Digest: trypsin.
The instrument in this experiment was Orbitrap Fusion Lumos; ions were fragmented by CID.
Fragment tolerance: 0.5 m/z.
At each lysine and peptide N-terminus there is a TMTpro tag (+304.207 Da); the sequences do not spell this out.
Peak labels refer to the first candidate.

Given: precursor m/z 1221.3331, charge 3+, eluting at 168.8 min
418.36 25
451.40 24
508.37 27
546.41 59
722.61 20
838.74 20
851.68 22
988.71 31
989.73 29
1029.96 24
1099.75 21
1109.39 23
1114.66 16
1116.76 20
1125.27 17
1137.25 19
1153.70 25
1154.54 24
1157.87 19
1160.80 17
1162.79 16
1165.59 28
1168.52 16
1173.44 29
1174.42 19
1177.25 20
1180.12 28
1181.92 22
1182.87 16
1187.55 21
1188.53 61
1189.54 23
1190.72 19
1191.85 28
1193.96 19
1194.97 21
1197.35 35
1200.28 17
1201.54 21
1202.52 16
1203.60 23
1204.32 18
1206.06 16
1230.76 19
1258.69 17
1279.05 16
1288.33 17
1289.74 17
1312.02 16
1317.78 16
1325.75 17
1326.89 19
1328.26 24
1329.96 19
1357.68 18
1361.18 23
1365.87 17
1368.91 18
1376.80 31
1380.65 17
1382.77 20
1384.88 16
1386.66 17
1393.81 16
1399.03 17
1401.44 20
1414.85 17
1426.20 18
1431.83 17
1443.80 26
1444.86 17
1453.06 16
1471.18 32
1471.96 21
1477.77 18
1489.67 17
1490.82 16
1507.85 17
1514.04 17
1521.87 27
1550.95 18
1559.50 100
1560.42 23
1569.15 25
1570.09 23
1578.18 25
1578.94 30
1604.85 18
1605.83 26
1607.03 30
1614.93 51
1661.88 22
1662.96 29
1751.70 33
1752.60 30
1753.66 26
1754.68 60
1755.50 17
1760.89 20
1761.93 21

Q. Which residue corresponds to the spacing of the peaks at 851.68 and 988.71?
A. Gap of 137.03 observed, consistent with residue mass 137.06 for histidine (H).

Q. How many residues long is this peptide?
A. A total of 28 residues.

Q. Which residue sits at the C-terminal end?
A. K, lysine.

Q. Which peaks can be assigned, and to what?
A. y1 451.40, y2 508.37, y5 851.68, y6 988.71, y7 1116.76, y10 1443.80, y12 1661.88, y13 1760.89, y16++ 1029.96, b1 418.36, b2 546.41, b8 1114.66, b10 1376.80, b12 1604.85, b24++ 1471.18, y4 or y10++ 722.61, y10 isotope 1444.86, y13 isotope 1761.93

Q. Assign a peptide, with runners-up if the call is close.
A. IQPGSQQADFLDALIVSMDVIQHETIGK (confidence 0.99)

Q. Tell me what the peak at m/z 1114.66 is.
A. The peak at m/z 1114.66 is assigned to b8, which represents the first 8 residues (IQPGSQQA), charge 1+.

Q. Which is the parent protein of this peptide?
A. X-ray repair cross-complementing protein 5 (XRCC5, P13010), residues 98 to 125.

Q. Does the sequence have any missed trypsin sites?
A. None were missed.

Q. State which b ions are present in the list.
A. b1, b2, b8, b10, b12 and b24.